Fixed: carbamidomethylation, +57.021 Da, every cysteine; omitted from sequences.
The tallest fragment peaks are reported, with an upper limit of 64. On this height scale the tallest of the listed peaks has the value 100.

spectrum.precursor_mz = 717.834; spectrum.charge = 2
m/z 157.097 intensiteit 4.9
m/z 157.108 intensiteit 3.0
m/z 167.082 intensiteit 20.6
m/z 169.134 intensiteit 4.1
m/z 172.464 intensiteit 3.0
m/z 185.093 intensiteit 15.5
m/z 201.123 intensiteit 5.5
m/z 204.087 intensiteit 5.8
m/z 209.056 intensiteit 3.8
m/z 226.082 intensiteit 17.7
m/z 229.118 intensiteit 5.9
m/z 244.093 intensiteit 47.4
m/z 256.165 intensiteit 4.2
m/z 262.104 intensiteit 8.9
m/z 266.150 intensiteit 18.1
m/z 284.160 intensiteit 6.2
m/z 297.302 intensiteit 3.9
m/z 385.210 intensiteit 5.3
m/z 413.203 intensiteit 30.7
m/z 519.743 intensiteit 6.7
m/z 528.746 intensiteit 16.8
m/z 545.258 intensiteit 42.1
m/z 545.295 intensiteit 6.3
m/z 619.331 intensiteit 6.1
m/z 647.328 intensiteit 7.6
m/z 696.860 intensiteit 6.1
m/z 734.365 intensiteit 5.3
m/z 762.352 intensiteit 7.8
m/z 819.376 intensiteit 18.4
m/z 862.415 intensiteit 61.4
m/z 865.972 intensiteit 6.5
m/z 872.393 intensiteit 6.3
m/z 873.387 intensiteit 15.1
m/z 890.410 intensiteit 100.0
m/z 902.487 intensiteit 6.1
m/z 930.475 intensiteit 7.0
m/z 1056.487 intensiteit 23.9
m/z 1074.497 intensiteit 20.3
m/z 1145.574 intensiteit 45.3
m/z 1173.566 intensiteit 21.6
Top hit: QDFRGSAGAPSVEN (confidence 90%)
PTMs: none
Calculated monoisotopic mass: 1433.6535 Da
Share of listed intensity explained: 85%
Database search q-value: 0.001
Precursor neutral mass: 1433.653 Da
Residues the ladder does not order: Q1-D2, F3-A7, P10-S11, E13-N14
What each peak is: 157.097 -> int PS-CO, 167.082 -> int PS-H2O, 185.093 -> int PS, 201.123 -> int VE-CO, 226.082 -> b2-H2O, 229.118 -> int VE, 244.093 -> b2, 262.104 -> y2, 266.150 -> int PSV-H2O, 284.160 -> int PSV, 413.203 -> int PSVE, 528.746 -> b11-H2O²⁺, 545.258 -> y5, 762.352 -> b7, 819.376 -> b8, 862.415 -> a9, 873.387 -> b9-NH3, 890.410 -> b9, 1056.487 -> b11-H2O, 1074.497 -> b11, 1145.574 -> a12, 1173.566 -> b12

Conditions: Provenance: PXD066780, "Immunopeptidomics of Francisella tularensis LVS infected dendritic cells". No enzymatic digestion preceded the measurement of these peptides. Analysis was carried out on Q Exactive.